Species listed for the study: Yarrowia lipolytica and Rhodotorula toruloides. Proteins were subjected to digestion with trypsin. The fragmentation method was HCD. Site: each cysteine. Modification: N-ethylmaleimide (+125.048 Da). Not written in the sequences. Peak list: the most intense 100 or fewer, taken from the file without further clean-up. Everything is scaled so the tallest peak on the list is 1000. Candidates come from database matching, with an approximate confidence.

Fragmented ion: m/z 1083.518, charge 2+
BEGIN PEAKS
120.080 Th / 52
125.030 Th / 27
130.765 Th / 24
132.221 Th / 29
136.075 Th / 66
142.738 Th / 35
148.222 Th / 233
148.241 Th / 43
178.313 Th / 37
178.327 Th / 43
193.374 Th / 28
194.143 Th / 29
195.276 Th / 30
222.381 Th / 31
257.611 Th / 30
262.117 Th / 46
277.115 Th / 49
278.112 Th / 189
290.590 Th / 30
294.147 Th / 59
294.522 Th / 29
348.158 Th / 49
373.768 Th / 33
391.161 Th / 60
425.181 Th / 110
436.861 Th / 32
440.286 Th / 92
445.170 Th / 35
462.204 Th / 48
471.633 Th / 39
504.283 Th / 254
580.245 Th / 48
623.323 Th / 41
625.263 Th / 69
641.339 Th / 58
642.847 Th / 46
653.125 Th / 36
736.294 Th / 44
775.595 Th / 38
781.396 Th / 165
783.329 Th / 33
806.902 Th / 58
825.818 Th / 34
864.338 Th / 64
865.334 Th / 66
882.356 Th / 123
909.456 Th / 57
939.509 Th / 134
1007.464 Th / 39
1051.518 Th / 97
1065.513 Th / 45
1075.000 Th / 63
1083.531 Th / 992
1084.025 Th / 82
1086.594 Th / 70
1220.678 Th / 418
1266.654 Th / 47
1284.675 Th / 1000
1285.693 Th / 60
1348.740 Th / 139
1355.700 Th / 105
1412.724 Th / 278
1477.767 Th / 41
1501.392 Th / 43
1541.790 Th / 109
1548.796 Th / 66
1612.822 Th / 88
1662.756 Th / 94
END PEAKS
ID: YNFEAEGAPTFGGALHPLM[Oxidation]K, probability 0.99
PTMs: oxidation on M19 | Formula: C99H144N24O29S | Theoretical neutral mass: 2165.0252 Da | Explained intensity: 61% | Bonds covered: 12 of 19 | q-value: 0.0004 | Observed mass: 2165.021 Da | Order taken from the database: Y1-N2, P9-T10, G12-L15, P17-L18, M19-K20
Ions assigned: y(12) 1284.675, y(12)-64 1220.678, y(14) 1412.724, y(4) 504.283, b(2) 278.112, y(14)-64 1348.740, y(9) 939.509, b(8) 882.356, b(3) 425.181, y(15) 1541.790, y(13) 1355.700, p-64^2+ 1051.518, b(16) 1662.756, y(4)-64 440.286, y(16) 1612.822, y(10) 1086.594, b(5) 625.263, b(8)-17 865.334, Y immonium 136.075, b(8)-18 864.338, p-17^2+ 1075.000, internal-NFE 391.161, y(2) 294.147, y(5) 641.339, y(16)^2+ 806.902, F immonium 120.080, internal-FE 277.115, y(12)-18 1266.654, y(12)^2+ 642.847, internal-NF 262.117, b(6)-18 736.294, y(15)-64 1477.767